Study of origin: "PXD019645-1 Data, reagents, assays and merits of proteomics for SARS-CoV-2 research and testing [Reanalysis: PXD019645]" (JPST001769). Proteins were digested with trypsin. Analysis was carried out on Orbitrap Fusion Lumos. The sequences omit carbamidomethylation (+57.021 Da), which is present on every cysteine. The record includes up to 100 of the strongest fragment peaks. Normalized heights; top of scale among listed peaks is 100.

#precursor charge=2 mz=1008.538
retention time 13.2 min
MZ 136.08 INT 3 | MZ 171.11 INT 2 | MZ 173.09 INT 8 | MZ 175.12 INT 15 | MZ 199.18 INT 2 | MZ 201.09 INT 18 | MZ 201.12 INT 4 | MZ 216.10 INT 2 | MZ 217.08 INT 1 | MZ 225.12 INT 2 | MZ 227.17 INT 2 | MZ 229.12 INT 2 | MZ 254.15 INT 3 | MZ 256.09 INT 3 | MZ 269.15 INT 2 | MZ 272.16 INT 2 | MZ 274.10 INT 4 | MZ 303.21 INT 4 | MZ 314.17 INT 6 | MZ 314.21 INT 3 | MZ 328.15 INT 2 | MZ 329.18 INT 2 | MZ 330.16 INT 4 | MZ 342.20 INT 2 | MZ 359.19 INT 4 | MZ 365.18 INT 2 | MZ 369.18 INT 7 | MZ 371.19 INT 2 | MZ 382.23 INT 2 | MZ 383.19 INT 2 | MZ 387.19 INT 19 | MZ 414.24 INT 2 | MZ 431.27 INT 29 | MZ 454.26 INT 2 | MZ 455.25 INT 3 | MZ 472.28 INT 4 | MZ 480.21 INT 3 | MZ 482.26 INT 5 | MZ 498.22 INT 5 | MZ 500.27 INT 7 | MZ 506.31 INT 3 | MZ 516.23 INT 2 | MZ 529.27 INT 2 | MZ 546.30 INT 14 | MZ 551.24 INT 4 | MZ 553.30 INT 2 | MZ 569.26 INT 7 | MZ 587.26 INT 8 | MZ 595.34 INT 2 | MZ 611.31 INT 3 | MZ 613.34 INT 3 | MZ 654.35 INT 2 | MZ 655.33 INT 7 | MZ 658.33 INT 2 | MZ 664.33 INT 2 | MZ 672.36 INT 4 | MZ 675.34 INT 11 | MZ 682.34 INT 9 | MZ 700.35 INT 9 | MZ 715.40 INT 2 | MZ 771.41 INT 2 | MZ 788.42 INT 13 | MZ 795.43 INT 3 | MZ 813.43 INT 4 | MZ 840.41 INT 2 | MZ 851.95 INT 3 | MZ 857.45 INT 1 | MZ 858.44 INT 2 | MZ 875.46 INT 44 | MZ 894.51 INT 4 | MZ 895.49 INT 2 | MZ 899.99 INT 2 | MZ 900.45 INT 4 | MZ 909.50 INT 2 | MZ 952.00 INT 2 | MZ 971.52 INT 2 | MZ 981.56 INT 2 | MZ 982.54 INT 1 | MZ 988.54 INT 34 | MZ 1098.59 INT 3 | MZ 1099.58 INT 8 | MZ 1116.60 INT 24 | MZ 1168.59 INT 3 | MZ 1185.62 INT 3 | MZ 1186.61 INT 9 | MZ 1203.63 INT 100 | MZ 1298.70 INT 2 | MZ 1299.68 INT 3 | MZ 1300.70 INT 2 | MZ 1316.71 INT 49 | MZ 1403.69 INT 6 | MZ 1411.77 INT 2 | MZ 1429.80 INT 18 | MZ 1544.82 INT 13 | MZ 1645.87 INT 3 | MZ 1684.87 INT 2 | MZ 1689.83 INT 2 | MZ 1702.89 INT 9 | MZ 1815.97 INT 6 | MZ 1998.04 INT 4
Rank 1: AELGTDLLSQLSLEDQKR
Chance of being right: 0.99
Formula: C85H146N24O32 | Calculated mass: 2015.0535 Da | Share of listed intensity explained: 82% | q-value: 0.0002 | Observed mass: 2015.061 Da | Residues the ladder does not order: A1-E2
Annotation:
171.11: int LG
173.09: a2
175.12: y1
199.18: int LL-28
201.09: b2
201.12: int LS
216.10: int SQ
217.08: int TD
227.17: int LL
229.12: int DL
254.15: int LGT-18
256.09: int GTD-18
272.16: int LGT
274.10: int GTD
303.21: y2
314.17: b3
314.21: int LLS
329.18: int LSQ
330.16: int TDL
342.20: int DLL
371.19: b4
387.19: int LGTD
414.24: y3-17
431.27: y3
529.27: y4-17
546.30: y4
569.26: b6-18
587.26: b6
672.36: a7
675.34: y5
682.34: b7-18
700.35: b7
715.40: y12^2
788.42: y6
795.43: b8-18
813.43: b8
851.95: y15^2
857.45: y7-18
875.46: y7
971.52: y8-17
988.54: y8
1098.59: y9-18
1099.58: y9-17
1116.60: y9
1185.62: y10-18
1186.61: y10-17
1203.63: y10
1298.70: y11-18
1299.68: y11-17
1316.71: y11
1429.80: y12
1544.82: y13
1645.87: y14
1684.87: y15-18
1702.89: y15
1815.97: y16